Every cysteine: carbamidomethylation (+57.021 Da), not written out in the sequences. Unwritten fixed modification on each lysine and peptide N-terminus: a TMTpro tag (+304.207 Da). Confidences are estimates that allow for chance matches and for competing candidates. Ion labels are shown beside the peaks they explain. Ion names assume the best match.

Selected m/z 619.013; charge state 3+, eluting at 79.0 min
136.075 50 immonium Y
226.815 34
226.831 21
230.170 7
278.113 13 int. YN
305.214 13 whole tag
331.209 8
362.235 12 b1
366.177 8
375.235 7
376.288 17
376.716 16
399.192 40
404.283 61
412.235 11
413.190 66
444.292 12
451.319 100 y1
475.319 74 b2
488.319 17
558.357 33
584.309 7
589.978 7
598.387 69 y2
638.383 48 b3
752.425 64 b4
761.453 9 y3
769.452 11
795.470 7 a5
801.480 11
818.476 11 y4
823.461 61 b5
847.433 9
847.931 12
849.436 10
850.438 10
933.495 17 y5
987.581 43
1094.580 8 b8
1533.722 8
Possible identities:
#1 GIYNAVDGYFK [0.99]
Modified residues: only the fixed ones

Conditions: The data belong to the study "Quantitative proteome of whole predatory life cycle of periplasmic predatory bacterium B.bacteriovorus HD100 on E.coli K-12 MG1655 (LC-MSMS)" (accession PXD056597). The material is from Bdellovibrio bacteriovorus HD100. Experimental condition: strain: HD100 and K-12 MG1655; material: cell pellet; genotype: wild type; medium: Ca/HEPES buffer. Peptides were produced with trypsin as the protease. The data come from Orbitrap Fusion Lumos.